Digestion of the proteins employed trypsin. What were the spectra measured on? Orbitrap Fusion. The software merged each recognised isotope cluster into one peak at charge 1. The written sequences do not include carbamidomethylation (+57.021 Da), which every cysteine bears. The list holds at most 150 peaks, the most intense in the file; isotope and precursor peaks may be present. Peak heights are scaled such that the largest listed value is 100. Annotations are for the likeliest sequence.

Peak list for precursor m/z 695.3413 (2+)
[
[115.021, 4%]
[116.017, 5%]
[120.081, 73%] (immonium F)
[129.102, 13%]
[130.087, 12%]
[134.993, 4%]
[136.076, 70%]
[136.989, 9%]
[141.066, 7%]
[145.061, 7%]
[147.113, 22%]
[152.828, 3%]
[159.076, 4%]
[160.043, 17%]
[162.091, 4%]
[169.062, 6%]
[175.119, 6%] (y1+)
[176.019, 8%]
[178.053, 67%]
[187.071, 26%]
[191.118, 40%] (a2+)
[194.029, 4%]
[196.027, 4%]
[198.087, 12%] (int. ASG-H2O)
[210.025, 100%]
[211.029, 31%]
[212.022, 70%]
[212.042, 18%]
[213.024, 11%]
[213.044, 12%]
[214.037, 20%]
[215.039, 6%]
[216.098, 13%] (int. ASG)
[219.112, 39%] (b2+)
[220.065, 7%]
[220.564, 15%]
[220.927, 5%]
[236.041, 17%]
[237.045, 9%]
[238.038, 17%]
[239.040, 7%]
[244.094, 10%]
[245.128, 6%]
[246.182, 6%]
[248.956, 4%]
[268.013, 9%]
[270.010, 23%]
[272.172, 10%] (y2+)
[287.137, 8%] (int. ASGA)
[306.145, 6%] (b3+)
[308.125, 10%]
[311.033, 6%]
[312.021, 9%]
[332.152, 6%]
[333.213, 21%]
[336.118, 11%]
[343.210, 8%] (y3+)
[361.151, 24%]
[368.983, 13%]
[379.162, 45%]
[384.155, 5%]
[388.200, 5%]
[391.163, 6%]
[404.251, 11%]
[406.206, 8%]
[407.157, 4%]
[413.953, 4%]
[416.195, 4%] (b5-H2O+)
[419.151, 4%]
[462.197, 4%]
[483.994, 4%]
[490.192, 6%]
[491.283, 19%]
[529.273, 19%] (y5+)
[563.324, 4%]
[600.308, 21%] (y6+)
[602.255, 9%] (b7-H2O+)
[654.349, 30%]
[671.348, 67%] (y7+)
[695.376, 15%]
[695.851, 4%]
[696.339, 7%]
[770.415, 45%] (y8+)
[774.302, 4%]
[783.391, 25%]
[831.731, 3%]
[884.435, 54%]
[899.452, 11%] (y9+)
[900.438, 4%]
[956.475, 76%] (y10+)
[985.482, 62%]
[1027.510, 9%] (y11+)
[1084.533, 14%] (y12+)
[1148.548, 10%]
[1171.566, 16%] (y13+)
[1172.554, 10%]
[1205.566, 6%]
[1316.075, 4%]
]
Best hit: FASGAGEVAAGEAPR, near certain
Chemical formula: C59H92N18O21
Monoisotopic mass: 1388.6684 Da
Precursor mass error: -0.3 ppm
Matched intensity: 30%
Backbone bonds with an ion: 12 of 14
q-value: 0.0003
Precursor neutral mass: 1388.668 Da
Residues the ladder does not order: F1-A2, G11-E12